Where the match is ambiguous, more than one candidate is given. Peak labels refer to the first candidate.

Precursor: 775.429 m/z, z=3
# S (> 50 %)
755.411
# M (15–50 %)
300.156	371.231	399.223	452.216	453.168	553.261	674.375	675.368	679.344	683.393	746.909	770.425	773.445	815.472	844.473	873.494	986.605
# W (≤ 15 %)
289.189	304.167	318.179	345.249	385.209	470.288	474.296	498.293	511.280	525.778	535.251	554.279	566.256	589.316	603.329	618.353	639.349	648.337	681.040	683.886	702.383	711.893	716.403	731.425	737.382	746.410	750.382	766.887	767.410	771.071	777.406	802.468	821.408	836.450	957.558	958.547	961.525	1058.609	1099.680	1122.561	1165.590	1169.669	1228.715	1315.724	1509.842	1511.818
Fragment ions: 345.249 y3+ +VVK, 474.296 y4+ +E, 603.329 y5+ +E, 674.375 y6+ +A, 773.445 y7+ +V, 844.473 y8+ +A, 957.558 y9+ +L, 1058.609 y10+ +T, 1315.724 y12+ +EQ, 1509.842 y14+ +PP, 755.411 y14++, 300.156 b3+ +LAD, 399.223 b4+ +V, 498.293 b5+ +V, 702.383 b7+ +GF, 815.472 b8+ +I, 470.288 y9-H2O++, 746.410 y14-H2O++, 746.909 y14-NH3++, 371.231 a4+, 304.167 int(VGF), 318.179 int(GFI), 385.209 int(ADVV), 452.216 int(PPEQ), 553.261 int(PPEQT)
Interpretation: LADVVGFIPPEQTLAVAEEVVK
Estimated confidence: almost certain, 99%
Other contenders: none close
Intensity explained: 52% | Protein: Sulfite reductase [NADPH] hemoprotein beta-component (cysI, Q1D9W9) | Observed mass: 2323.265 Da
Probably mixed in: GEHELLAALESIAAK, charge 2, m/z 776.42; its peaks: 289.189 y3+, 566.256 b5+, 679.344 b6+, 731.425 y7+, 750.382 b7+, 802.468 y8+, 1099.680 y11+, 1228.715 y12+

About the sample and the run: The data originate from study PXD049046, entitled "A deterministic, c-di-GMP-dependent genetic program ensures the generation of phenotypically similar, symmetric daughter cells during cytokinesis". Sample organism: Myxococcus xanthus. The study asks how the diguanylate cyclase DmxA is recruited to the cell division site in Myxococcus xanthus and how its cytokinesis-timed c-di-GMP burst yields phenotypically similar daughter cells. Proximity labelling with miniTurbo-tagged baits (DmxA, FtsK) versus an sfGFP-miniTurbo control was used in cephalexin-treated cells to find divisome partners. Sample details: material: cells; treatment: biotin 100 µM and cephalexin 35 µg/ml; time: 4 h; medium: 1% CTT liquid medium; extract: streptavidin enrichment of biotinylated proteins, on-bead tryptic digest. Cleaved with trypsin. Recorded with HCD fragmentation (instrument: Orbitrap Exploris 480).